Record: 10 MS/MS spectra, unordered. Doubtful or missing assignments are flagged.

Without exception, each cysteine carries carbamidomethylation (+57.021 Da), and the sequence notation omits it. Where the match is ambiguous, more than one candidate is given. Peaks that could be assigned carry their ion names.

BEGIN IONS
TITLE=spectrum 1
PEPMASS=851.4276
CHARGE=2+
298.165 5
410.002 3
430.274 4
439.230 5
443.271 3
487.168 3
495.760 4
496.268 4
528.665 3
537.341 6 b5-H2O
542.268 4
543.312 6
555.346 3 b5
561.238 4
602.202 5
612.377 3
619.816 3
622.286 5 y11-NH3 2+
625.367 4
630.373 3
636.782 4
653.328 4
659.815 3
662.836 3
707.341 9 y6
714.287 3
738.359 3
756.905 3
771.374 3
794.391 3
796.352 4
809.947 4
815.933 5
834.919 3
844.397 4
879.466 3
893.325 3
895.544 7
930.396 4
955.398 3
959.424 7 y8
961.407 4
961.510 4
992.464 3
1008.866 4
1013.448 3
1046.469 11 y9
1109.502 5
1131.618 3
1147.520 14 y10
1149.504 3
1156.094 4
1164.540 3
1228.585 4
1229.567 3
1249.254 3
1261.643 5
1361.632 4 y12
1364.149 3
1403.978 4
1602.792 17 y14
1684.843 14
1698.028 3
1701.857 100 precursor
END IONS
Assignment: VQITLTSHDCGELTK [0.90]
Elemental formula: C71H120N20O26S
Theoretical neutral mass: 1700.8403 Da
Intensity explained: 45%
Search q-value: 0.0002
Protein match: Pterin-4-alpha-carbinolamine dehydratase 2 (PCBD2, Q9H0N5)
Order not fixed by the main ion series: Q2-I3, T4-L5, H8-D9, C10-K15

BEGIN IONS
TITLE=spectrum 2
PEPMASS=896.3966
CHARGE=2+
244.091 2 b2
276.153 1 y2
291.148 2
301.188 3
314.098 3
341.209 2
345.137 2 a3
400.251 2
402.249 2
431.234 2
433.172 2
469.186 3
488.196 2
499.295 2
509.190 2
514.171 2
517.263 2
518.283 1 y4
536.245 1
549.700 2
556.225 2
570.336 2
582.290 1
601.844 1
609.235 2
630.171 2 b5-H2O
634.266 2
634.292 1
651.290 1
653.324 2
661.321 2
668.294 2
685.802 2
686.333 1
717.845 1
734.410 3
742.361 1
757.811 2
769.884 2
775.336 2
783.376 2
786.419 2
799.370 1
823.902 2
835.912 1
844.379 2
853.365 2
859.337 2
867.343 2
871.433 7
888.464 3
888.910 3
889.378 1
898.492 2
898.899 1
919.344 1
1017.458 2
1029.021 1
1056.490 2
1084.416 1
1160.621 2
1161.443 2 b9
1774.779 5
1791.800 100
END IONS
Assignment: NEECDHTQFLIEEK [0.90]
Elemental formula: C75H114N20O29S
Theoretical neutral mass: 1790.7781 Da
Intensity explained: 5%
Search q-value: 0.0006
Protein match: Guanylate cyclase soluble subunit beta-1 (GUCY1B1, Q02153)
Order not fixed by the main ion series: N1-E2, E3-F9, I11-E12, E13-K14

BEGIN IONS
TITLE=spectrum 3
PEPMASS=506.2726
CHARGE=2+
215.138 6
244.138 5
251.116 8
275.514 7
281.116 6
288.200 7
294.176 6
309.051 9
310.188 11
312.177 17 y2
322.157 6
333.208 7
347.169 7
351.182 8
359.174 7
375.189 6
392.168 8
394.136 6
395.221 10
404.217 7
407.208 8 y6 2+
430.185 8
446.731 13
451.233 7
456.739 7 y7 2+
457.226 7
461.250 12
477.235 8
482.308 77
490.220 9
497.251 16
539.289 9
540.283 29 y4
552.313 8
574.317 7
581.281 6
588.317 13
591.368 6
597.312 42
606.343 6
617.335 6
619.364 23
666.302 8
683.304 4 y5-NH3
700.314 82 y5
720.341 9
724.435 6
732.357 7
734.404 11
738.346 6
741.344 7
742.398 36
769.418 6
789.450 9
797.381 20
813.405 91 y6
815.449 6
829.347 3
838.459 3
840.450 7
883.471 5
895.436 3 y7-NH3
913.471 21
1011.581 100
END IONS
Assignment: VVLCIDHR [0.80]

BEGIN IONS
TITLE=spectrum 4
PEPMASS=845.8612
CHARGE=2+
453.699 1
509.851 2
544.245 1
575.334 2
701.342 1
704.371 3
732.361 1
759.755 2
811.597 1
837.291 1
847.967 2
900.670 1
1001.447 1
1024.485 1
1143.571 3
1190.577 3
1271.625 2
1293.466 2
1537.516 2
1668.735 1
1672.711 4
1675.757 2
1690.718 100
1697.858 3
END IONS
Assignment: no confident match

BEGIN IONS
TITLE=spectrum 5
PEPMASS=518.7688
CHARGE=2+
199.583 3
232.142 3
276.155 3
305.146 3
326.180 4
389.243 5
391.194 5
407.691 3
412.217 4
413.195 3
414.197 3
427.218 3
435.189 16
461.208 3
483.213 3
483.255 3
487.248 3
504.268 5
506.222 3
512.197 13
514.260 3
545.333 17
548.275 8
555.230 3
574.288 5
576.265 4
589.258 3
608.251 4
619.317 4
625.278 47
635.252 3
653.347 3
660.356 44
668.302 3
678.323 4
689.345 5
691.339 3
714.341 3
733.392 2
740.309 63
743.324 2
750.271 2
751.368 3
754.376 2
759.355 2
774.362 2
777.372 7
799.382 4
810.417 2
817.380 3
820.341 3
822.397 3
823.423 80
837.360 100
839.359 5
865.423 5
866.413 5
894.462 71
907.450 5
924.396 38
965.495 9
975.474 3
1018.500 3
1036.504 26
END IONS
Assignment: unknown

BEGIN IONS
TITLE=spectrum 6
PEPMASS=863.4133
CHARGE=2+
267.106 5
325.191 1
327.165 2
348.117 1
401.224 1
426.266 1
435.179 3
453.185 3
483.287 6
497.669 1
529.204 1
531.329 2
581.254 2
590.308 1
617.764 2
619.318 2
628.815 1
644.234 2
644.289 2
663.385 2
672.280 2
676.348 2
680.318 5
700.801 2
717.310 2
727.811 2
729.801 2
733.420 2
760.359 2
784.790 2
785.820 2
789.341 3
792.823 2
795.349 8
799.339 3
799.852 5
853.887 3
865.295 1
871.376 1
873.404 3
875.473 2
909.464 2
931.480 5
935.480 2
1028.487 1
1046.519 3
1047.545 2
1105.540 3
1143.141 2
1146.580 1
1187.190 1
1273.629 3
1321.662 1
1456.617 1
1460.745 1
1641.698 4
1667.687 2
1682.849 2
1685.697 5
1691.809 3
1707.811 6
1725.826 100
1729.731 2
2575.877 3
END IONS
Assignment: unassigned

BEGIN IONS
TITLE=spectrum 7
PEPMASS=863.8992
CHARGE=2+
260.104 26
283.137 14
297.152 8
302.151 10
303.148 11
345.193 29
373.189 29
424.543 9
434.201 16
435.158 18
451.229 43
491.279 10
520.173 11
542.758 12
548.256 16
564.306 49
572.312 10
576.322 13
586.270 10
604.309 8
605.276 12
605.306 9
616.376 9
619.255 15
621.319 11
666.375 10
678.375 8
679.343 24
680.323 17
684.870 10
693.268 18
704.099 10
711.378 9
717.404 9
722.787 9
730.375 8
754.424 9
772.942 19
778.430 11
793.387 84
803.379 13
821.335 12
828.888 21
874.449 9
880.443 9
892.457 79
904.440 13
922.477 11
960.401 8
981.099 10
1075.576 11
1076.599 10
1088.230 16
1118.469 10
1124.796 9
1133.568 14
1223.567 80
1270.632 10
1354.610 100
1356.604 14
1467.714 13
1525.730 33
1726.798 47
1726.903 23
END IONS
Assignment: unknown

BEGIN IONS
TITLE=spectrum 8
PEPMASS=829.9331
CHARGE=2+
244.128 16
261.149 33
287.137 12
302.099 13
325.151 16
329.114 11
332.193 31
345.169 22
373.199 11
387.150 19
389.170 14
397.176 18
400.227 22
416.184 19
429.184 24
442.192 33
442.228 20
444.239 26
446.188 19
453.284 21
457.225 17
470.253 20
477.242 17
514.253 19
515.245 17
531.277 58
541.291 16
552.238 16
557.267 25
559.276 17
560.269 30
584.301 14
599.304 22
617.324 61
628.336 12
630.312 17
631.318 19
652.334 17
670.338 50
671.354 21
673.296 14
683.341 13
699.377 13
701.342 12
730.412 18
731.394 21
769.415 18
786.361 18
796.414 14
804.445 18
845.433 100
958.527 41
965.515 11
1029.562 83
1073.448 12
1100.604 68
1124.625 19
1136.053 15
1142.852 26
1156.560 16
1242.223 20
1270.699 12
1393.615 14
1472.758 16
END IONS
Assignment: unknown

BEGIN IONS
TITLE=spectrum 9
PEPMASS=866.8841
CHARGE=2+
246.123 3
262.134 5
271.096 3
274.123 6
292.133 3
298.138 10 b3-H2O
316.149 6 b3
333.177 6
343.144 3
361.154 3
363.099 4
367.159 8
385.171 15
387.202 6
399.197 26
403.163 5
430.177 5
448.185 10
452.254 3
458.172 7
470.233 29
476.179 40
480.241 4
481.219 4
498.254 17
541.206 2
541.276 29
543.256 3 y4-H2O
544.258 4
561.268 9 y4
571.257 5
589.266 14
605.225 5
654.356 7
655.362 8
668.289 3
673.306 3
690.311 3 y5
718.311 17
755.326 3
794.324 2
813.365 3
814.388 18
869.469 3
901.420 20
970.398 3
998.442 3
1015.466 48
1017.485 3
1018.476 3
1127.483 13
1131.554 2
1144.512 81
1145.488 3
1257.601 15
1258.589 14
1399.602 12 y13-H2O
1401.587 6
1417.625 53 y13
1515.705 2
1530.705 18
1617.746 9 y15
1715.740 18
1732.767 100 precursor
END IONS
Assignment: DLSGGLGGQEEEEEQR [0.40]

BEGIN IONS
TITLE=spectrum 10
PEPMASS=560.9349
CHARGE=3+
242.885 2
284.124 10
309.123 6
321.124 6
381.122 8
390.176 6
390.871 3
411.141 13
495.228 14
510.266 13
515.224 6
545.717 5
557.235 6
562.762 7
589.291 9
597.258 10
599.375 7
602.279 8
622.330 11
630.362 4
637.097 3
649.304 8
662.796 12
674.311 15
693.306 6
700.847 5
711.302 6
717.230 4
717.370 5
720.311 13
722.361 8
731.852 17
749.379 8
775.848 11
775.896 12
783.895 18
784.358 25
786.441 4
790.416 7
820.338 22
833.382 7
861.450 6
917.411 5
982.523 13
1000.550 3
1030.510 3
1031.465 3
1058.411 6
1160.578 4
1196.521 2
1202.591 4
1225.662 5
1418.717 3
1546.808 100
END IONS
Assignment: none found

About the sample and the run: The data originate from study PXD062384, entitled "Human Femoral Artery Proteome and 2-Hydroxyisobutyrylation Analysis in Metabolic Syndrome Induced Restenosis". Origin (species): Homo sapiens. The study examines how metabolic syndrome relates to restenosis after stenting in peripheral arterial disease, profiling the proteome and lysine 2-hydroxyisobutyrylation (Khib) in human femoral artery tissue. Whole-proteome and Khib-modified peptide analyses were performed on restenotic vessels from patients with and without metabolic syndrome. Digestion protease: trypsin. Recorded on timsTOF Pro. Processing: isotope clusters collapsed and converted to charge 1; other peaks left as measured.